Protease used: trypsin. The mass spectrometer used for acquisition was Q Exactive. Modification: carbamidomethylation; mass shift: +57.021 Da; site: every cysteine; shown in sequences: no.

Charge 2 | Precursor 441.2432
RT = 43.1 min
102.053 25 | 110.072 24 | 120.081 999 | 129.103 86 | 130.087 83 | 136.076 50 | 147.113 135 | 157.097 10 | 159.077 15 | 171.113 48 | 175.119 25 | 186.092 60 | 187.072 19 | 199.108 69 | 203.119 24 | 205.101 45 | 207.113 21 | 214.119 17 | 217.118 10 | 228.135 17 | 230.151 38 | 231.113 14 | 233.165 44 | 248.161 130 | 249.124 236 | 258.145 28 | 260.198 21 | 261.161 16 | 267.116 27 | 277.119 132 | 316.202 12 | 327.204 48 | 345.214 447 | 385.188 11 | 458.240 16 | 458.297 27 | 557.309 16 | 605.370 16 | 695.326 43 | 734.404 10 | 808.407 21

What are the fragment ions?
y1 +K at 147.113; y2 +T at 248.161; y3 +P at 345.214; y4 +I at 458.297; y5 +F at 605.370; y6 +E at 734.404; b2 +FE at 277.119; y1-H2O at 129.103; y1-NH3 at 130.087; y2-H2O at 230.151; y3-H2O at 327.204; a2 at 249.124; PT-CO internal at 171.113; PT internal at 199.108; FI-CO internal at 233.165; FI internal at 261.161; imm F at 120.081

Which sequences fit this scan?
FEFIPTK
Match confidence: confident

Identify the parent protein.
Peptidase T (pepT, S5ZNZ6, Treponema pedis), residues 386 to 392.

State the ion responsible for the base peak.
The peak at m/z 120.081 is assigned to imm F, which represents the immonium ion of phenylalanine.

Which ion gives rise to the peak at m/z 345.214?
m/z 345.214 is identified as y3, representing the last 3 residues (PTK), charge 1+.

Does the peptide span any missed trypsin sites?
None were missed.